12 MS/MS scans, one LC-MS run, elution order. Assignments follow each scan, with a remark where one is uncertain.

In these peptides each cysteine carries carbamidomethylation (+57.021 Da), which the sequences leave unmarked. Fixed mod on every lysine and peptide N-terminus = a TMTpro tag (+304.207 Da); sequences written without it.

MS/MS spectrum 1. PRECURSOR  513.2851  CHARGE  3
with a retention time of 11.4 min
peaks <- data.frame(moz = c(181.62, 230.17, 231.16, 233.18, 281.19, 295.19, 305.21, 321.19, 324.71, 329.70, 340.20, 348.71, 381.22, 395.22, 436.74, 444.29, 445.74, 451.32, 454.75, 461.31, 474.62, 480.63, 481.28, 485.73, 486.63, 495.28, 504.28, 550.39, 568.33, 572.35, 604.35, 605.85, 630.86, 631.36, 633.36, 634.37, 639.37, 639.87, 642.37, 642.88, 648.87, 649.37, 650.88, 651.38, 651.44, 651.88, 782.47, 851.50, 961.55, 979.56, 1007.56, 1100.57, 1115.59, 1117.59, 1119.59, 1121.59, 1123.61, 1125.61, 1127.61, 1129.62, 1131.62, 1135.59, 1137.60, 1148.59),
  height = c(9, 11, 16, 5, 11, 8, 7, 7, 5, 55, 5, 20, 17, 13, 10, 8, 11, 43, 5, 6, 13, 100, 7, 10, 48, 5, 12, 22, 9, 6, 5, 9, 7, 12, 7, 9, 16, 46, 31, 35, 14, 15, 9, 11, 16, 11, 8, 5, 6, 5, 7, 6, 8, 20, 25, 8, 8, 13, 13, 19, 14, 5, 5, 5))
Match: RQS[Phospho]MTVK - confident
Error: -0.6 ppm
Neutral mass: 1536.833 Da
Marked peaks: {"b1(2+)": 231.16, "b2(2+)": 295.19, "tag ion": 305.21, "b3-H3PO4(2+)": 329.70, "b4-H3PO4(2+)": 395.22, "b5-H3PO4(2+)": 445.74, "y1": 451.32, "b1": 461.31, "precursor-H3PO4(3+)": 480.63, "b5-H2O(2+)": 485.73, "b6-H3PO4(2+)": 495.28, "y2": 550.39, "b2-NH3": 572.35, "y3": 651.44, "y4": 782.47, "y5-H3PO4": 851.50, "y6-H3PO4": 979.56}

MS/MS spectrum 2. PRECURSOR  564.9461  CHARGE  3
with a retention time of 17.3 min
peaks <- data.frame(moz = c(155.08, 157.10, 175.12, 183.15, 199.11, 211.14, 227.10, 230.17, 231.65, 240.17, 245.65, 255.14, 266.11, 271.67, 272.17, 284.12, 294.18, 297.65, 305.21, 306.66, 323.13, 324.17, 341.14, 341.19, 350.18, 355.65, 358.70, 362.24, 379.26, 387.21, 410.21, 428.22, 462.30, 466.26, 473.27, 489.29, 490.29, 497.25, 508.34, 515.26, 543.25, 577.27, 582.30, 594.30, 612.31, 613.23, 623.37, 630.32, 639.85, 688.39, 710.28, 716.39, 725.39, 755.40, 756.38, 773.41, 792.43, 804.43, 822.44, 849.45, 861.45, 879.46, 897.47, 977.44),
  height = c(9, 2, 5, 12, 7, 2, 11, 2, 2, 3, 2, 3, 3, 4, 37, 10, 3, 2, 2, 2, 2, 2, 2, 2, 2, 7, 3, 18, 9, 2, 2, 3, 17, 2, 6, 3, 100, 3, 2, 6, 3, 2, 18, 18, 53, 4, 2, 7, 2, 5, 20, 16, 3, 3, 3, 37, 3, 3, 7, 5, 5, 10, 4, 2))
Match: GQPEGPLPSSS[Phospho]PR - fairly confident
Error: -2.4 ppm
Neutral mass: 1691.816 Da
Marked peaks: {"int. GP": 155.08, "y1": 175.12, "int. PL-CO": 183.15, "int. PE-CO": 199.11, "int. PL": 211.14, "int. PE": 227.10, "y2-NH3": 255.14, "int. PEG-H2O": 266.11, "y2": 272.17, "int. PEG": 284.12, "tag ion": 305.21, "y6-H3PO4(2+)": 306.66, "y3-H3PO4": 341.19, "y6(2+)": 355.65, "b1": 362.24, "y4-H3PO4": 428.22, "a2": 462.30, "b2-NH3": 473.27, "b2": 490.29, "y5-H3PO4": 515.26, "y6-H3PO4": 612.31, "y5": 613.23, "a4": 688.39, "y6": 710.28, "b4": 716.39, "y7-H3PO4": 725.39, "b5-H2O": 755.40, "b5-NH3": 756.38, "b5": 773.41, "y8-H3PO4": 822.44, "y9-H3PO4": 879.46, "y9": 977.44}

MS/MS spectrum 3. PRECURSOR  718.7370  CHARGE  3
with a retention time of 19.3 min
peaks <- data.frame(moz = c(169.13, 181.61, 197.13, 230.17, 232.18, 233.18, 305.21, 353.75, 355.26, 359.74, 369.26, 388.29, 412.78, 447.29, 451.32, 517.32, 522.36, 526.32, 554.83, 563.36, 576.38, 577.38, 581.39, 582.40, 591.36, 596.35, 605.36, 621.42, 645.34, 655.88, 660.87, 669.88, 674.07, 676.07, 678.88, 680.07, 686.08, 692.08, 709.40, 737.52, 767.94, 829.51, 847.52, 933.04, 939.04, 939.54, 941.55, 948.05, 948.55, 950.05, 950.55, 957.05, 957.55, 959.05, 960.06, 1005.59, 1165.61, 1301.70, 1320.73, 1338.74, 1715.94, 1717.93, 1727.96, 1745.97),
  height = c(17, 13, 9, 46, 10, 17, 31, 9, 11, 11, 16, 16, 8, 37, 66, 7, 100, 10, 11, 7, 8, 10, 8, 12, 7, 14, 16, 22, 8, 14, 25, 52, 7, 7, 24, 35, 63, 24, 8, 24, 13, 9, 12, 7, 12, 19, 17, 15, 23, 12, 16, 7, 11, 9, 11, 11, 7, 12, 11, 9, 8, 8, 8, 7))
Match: KSS[Phospho]GTGTEPVAK - fairly confident
Error: -1.1 ppm
Neutral mass: 2153.189 Da
Marked peaks: {"int. PV-CO": 169.13, "int. PV": 197.13, "tag ion": 305.21, "y4(2+)": 359.74, "b1(2+)": 369.26, "b2(2+)": 412.78, "b3-H3PO4(2+)": 447.29, "y1": 451.32, "y2": 522.36, "b5-H3PO4(2+)": 526.32, "b6-H3PO4(2+)": 554.83, "b7-H3PO4(2+)": 605.36, "y3": 621.42, "b7-H2O(2+)": 645.34, "b8-H3PO4(2+)": 669.88, "precursor-H3PO4(3+)": 686.08, "b1": 737.52, "b10-H3PO4(2+)": 767.94, "y5-H2O": 829.51, "y5": 847.52, "y7": 1005.59, "b8-H3PO4": 1338.74}

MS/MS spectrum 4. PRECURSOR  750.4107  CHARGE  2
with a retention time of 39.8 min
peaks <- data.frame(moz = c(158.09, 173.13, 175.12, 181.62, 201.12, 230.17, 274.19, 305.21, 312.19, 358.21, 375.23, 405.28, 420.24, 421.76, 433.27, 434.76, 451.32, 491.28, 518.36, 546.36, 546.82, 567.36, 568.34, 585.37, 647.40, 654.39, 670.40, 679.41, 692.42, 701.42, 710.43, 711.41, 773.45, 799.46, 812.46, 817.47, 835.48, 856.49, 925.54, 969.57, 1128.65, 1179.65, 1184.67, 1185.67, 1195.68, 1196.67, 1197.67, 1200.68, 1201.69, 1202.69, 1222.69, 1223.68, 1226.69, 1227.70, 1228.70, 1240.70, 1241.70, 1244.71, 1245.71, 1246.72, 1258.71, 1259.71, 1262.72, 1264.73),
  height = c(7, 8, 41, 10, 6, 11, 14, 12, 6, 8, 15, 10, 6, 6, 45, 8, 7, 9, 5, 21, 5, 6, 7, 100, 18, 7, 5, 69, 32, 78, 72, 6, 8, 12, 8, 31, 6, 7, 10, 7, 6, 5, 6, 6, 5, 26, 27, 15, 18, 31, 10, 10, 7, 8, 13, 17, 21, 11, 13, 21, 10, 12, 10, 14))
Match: QITTS[Phospho]PITVR - confident
Error: -0.8 ppm
Neutral mass: 1498.807 Da
Marked peaks: {"y1-NH3": 158.09, "int. TV-CO": 173.13, "y1": 175.12, "int. TV": 201.12, "y2": 274.19, "tag ion": 305.21, "int. PIT": 312.19, "y3-NH3": 358.21, "y3": 375.23, "a1": 405.28, "b1": 433.27, "a2": 518.36, "b2": 546.36, "y5-H2O": 567.36, "y5-NH3": 568.34, "y5": 585.37, "b3": 647.40, "y6-H3PO4": 654.39, "precursor-H3PO4(2+)": 701.42, "b5-H3PO4": 817.47, "y8-H3PO4": 856.49, "y9-H3PO4": 969.57, "b8-H3PO4": 1128.65}

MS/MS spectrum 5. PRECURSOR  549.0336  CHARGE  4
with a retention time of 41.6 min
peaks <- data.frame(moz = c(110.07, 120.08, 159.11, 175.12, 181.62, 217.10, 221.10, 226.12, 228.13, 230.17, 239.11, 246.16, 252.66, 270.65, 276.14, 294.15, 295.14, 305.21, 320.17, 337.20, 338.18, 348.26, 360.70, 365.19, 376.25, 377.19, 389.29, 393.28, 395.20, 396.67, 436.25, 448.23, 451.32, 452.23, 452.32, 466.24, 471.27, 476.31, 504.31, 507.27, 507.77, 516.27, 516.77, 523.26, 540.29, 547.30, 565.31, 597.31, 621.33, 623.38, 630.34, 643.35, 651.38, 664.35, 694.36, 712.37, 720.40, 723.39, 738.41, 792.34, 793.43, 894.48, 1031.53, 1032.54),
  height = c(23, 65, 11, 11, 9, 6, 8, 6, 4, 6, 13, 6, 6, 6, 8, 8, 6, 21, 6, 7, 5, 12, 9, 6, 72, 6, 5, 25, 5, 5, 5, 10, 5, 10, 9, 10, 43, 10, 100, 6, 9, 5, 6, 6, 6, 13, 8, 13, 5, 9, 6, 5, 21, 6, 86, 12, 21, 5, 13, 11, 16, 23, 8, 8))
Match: AQFSVAGVHTVPGS[Phospho]PQAR - confident
Error: -0.5 ppm
Neutral mass: 2192.105 Da
Marked peaks: {"imm(H)": 110.07, "imm(F)": 120.08, "y1": 175.12, "int. HT-H2O": 221.10, "int. PQ": 226.12, "int. VAG": 228.13, "int. HT": 239.11, "y2": 246.16, "y5-H3PO4(2+)": 270.65, "int. GVH": 294.15, "tag ion": 305.21, "int. VHT-H2O": 320.17, "int. VHT": 338.18, "a1": 348.26, "int. AGVH": 365.19, "b1": 376.25, "int. GVHT": 395.20, "y7(2+)": 396.67, "y4": 471.27, "a2": 476.31, "b2": 504.31, "y10-H3PO4(2+)": 516.27, "y10-H3PO4(2+) 13C": 516.77, "y5-H3PO4": 540.29, "y6-H3PO4": 597.31, "a3": 623.38, "b3": 651.38, "y7-H3PO4": 694.36, "b4-H2O": 720.40, "b4": 738.41, "y7": 792.34, "y8-H3PO4": 793.43, "y9-H3PO4": 894.48, "y10-H3PO4": 1031.53, "y10-H3PO4 13C": 1032.54}

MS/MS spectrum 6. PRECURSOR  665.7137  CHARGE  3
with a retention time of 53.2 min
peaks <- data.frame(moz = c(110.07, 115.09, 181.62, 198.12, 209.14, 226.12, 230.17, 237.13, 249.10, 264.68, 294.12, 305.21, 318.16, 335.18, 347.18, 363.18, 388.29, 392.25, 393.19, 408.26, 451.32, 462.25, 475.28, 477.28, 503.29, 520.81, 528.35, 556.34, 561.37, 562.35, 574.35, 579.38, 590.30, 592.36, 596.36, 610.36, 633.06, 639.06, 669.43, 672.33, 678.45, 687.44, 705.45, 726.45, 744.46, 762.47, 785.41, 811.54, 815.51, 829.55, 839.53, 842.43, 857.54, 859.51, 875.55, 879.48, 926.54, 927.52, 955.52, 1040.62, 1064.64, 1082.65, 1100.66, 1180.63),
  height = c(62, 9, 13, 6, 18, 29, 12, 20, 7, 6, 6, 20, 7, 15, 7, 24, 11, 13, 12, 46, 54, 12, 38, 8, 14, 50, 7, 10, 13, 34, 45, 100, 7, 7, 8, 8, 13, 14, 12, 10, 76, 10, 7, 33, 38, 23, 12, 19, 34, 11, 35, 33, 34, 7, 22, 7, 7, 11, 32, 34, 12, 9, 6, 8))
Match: ST[Phospho]VLGLPQHVQK - fairly confident / S[Phospho]TVLGLPQHVQK - doubtful
The site of the modification is ambiguous.
Error: -0.9 ppm
Neutral mass: 1994.119 Da
Marked peaks under the best match: {"imm(H)": 110.07, "int. PQ-CO": 198.12, "int. HV-CO": 209.14, "int. PQ": 226.12, "int. HV": 237.13, "tag ion": 305.21, "int. PQH": 363.18, "b1": 392.25, "y4(2+)": 408.26, "y1": 451.32, "int. PQHV": 462.25, "b2-H3PO4": 475.28, "y6(2+)": 520.81, "y2-H2O": 561.37, "y2-NH3": 562.35, "b3-H3PO4": 574.35, "y2": 579.38, "int. PQHVQ": 590.30, "b9-H3PO4(2+)": 610.36, "precursor-H3PO4(3+)": 633.06, "b3": 672.33, "y3": 678.45, "b4-H3PO4": 687.44, "b5-H3PO4": 744.46, "b4": 785.41, "y4": 815.51, "b5": 842.43, "b6-H3PO4": 857.54, "y5-NH3": 926.54, "a6": 927.52, "b6": 955.52, "y6": 1040.62, "b8-H3PO4": 1082.65, "b8": 1180.63}

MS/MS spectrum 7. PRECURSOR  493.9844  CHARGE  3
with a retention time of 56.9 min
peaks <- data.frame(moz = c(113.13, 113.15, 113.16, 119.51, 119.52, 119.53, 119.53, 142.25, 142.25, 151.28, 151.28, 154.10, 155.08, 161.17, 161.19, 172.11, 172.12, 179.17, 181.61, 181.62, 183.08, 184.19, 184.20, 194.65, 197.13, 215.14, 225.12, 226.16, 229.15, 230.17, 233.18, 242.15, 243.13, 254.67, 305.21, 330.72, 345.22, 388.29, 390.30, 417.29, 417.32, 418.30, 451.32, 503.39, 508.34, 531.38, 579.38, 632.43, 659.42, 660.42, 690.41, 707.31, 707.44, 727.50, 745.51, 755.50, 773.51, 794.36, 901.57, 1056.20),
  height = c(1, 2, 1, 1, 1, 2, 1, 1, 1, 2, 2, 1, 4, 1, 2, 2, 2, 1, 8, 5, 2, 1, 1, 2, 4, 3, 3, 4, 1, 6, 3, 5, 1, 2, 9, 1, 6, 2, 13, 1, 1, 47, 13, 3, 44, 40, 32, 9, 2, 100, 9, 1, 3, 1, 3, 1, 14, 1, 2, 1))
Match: LIELQAGK - confident
Error: -0.3 ppm
Neutral mass: 1478.931 Da
Marked peaks: {"int. IE-CO": 215.14, "int. IE-H2O": 225.12, "y1(2+)": 226.16, "int. LQ": 242.15, "int. IE": 243.13, "y2(2+)": 254.67, "tag ion": 305.21, "a1": 390.30, "b1": 418.30, "y1": 451.32, "a2": 503.39, "y2": 508.34, "b2": 531.38, "y3": 579.38, "a3": 632.43, "b3": 660.42, "y4-NH3": 690.41, "y4": 707.44, "a4": 745.51, "b4-H2O": 755.50, "b4": 773.51, "b5": 901.57}

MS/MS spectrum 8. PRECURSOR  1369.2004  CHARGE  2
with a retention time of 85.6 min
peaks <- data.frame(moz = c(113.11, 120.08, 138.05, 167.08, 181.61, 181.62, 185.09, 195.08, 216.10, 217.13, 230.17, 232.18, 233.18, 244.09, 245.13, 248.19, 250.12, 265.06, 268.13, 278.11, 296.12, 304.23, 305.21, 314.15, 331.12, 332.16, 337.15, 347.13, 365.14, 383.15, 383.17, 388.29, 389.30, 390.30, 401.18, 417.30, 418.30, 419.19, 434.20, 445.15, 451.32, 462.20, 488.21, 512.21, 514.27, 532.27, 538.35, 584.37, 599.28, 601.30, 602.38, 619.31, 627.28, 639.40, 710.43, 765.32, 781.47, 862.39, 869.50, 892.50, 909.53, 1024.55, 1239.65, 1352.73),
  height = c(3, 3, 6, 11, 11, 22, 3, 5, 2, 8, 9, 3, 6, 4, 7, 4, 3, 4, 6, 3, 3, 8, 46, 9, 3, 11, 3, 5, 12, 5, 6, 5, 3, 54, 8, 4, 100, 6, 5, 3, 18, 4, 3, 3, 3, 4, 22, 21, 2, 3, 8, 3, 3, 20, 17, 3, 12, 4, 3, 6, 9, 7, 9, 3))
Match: LPSPTS[Phospho]PFSSLSQDQAATSK - tentative / LPSPT[Phospho]SPFSSLSQDQAATSK - doubtful / LPSPTSPFS[Phospho]SLSQDQAATSK - doubtful / LPSPTSPFSS[Phospho]LSQDQAATSK - doubtful
The site of the modification is ambiguous.
Neutral mass: 2736.386 Da
Marked peaks under the best match: {"imm(F)": 120.08, "int. PS-H2O": 167.08, "int. PS": 185.09, "int. SQ": 216.10, "int. PF-CO": 217.13, "int. QD": 244.09, "int. PF": 245.13, "int. S[Phospho]P": 265.06, "tag ion": 305.21, "int. PFS-H2O": 314.15, "int. SQD": 331.12, "int. PFS": 332.16, "a1": 390.30, "b1": 418.30, "int. PFSS": 419.19, "y1": 451.32, "int. PFSSL": 532.27, "y2": 538.35, "b3-H2O": 584.37, "b3": 602.38, "int. PFSSLS": 619.31, "y3": 639.40, "y4": 710.43, "y5": 781.47, "b6-H3PO4": 869.50, "y6-NH3": 892.50, "y6": 909.53, "y7": 1024.55, "y9": 1239.65, "y10": 1352.73}

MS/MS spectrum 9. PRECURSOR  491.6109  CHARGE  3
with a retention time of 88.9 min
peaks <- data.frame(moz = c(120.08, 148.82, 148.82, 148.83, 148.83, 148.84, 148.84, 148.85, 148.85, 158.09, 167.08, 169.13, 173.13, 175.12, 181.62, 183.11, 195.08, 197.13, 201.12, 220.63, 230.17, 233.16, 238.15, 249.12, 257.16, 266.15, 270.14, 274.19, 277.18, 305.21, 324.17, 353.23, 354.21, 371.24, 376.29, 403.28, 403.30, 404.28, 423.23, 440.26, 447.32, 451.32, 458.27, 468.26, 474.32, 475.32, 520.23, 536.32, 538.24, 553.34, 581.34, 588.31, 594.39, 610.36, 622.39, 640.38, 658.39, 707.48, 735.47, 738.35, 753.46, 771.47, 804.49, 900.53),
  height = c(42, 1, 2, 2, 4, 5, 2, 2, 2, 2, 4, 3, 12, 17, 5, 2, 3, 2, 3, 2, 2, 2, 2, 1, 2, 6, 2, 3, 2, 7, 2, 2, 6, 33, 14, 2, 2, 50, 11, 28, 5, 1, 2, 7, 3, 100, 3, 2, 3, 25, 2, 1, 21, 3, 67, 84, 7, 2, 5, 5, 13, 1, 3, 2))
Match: VAFISLS[Phospho]PVR - confident
Error: -1.1 ppm
Neutral mass: 1471.811 Da
Marked peaks: {"imm(F)": 120.08, "y1-NH3": 158.09, "int. PV-CO": 169.13, "int. IS-CO": 173.13, "y1": 175.12, "int. IS-H2O": 183.11, "int. PV": 197.13, "int. IS": 201.12, "y4-H3PO4(2+)": 220.63, "y2-NH3": 257.16, "y2": 274.19, "y5-H3PO4(2+)": 277.18, "tag ion": 305.21, "y3-H2O": 353.23, "y3-NH3": 354.21, "y3": 371.24, "a1": 376.29, "b1": 404.28, "y4-H3PO4": 440.26, "a2": 447.32, "b2": 475.32, "y4-H2O": 520.23, "y4": 538.24, "y5-H3PO4": 553.34, "a3": 594.39, "b3": 622.39, "y6-H3PO4": 640.38, "a4": 707.48, "b4": 735.47, "y6": 738.35, "y7-H3PO4": 753.46, "b5-H2O": 804.49, "y8-H3PO4": 900.53}

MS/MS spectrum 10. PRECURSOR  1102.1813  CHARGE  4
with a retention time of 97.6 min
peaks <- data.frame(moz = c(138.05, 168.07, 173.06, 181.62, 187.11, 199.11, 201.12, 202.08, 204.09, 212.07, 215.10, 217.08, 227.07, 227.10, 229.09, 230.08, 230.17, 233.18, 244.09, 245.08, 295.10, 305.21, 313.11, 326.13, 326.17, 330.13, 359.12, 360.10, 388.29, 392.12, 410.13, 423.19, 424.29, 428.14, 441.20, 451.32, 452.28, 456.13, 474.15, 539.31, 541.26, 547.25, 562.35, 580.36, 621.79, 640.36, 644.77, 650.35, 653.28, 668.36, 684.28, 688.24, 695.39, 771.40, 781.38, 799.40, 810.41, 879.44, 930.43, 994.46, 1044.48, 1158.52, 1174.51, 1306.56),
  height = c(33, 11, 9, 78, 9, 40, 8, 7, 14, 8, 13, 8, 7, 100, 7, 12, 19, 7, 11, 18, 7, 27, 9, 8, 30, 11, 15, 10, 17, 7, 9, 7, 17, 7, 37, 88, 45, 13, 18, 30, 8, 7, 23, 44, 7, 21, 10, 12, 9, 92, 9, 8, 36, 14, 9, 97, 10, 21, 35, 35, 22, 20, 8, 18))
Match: FSEMMNNM[Oxidation]GGDEDVDLPEVDGADDDS[Phospho]QDS[Phospho]DDEK - fairly confident
Error: +0.8 ppm
Neutral mass: 4404.696 Da
Marked peaks: {"int. GD": 173.06, "int. DV-CO": 187.11, "int. PE-CO": 199.11, "int. DV": 215.10, "int. SE": 217.08, "int. DE-H2O": 227.07, "int. PE": 227.10, "int. NN": 229.09, "int. GGD": 230.08, "int. QD": 244.09, "int. DE": 245.08, "tag ion": 305.21, "int. DLP": 326.17, "int. DVD": 330.13, "int. GGDE": 359.12, "int. DED": 360.10, "a1": 424.29, "int. PEVD": 441.20, "y1": 451.32, "b1": 452.28, "b2": 539.31, "y2-H2O": 562.35, "y2": 580.36, "a3": 640.36, "b3-H2O": 650.35, "b3": 668.36, "y3": 695.39, "a4": 771.40, "b4-H2O": 781.38, "b4": 799.40, "y4": 810.41, "y5-H3PO4": 879.44, "b5": 930.43, "y6-H3PO4": 994.46, "b6": 1044.48, "b7": 1158.52}

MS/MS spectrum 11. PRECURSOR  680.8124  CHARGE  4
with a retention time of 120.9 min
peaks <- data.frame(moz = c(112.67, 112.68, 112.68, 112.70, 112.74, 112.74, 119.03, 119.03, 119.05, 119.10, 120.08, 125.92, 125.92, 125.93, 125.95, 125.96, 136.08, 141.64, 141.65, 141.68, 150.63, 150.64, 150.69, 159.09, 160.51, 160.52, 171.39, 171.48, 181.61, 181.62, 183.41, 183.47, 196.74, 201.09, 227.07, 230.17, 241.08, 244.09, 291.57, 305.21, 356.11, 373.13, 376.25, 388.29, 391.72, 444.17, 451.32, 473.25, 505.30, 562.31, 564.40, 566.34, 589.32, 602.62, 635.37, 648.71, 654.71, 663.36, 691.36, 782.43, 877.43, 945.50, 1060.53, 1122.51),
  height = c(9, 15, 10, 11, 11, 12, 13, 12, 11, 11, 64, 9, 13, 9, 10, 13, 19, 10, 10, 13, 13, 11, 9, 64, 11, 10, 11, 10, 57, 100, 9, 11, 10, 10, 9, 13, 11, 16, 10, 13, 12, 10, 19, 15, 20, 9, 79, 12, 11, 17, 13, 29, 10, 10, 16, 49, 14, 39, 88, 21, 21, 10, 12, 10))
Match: AEGEWEDQEALDYFS[Phospho]DK - confident
Error: +0.6 ppm
Neutral mass: 2719.220 Da
Marked peaks: {"imm(F)": 120.08, "imm(Y)": 136.08, "imm(W)": 159.09, "int. EA": 201.09, "int. DQ": 244.09, "tag ion": 305.21, "int. EDQ": 373.13, "b1": 376.25, "y4-H3PO4(2+)": 391.72, "int. DQEA": 444.17, "y1": 451.32, "y5-H3PO4(2+)": 473.25, "b2": 505.30, "b3": 562.31, "y2": 566.34, "y3-H3PO4": 635.37, "a4": 663.36, "b4": 691.36, "y4-H3PO4": 782.43, "b5": 877.43, "y5-H3PO4": 945.50, "y6-H3PO4": 1060.53}

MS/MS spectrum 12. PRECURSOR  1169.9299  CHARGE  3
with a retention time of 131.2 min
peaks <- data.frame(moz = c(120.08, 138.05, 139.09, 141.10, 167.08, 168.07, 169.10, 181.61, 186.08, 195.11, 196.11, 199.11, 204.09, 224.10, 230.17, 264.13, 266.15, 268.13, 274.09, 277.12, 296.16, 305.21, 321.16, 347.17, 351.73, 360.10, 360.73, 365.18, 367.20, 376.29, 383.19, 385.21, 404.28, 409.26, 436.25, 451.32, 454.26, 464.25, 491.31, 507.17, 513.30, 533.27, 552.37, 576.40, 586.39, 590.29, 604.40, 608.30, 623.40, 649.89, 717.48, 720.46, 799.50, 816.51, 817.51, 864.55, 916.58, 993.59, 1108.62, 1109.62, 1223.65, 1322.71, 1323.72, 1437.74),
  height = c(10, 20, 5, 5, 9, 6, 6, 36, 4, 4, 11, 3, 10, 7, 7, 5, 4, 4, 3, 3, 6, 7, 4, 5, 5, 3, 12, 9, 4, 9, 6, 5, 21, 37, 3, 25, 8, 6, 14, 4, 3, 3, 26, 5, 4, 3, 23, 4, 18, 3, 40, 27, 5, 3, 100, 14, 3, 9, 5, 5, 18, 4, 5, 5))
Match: VSLLFEDDVDSGGSLFGS[Phospho]PPTSVPPATK - leaning / VSLLFEDDVDSGGS[Phospho]LFGSPPTSVPPATK - doubtful / VSLLFEDDVDS[Phospho]GGSLFGSPPTSVPPATK - doubtful
The site of the modification is ambiguous.
Neutral mass: 3506.768 Da
Marked peaks under the best match: {"imm(F)": 120.08, "int. PA-CO": 141.10, "int. PA": 169.10, "int. PP": 195.11, "int. PT": 199.11, "int. PPA": 266.15, "int. FE": 277.12, "int. PPT": 296.16, "tag ion": 305.21, "y4-H2O(2+)": 351.73, "int. EDD": 360.10, "y4(2+)": 360.73, "int. PPAT": 367.20, "a1": 376.29, "int. PPTS": 383.19, "int. PTSV": 385.21, "b1": 404.28, "y5(2+)": 409.26, "y1": 451.32, "b2": 491.31, "int. FEDD": 507.17, "y2": 552.37, "a3": 576.40, "b3-H2O": 586.39, "b3": 604.40, "y3": 623.40, "y10(2+)": 649.89, "b4": 717.48, "y4": 720.46, "y5-H2O": 799.50, "y5": 817.51, "b5": 864.55, "y6": 916.58, "b6": 993.59, "b7": 1108.62, "b7 13C": 1109.62, "b8": 1223.65, "b9": 1322.71, "b9 13C": 1323.72, "b10": 1437.74}

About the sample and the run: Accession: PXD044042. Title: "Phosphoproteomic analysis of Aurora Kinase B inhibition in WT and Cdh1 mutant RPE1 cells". The biological source of the sample is Homo sapiens. The study asks how inhibition of Aurora kinase B with barasertib changes protein phosphorylation in wild-type and Cdh1 mutant RPE1 cells. Conditions were multiplexed with TMT16 labelling, and phosphopeptides were enriched and analysed; both runs hold the pooled labelled mix. Recorded for this sample: strain: RPE1; material: cells; tmt mix: wild type and Cdh1 mutant, barasertib and untreated. The peptides come from proteins digested with trypsin. Instrument used: Orbitrap Eclipse. Fragmentation used: HCD.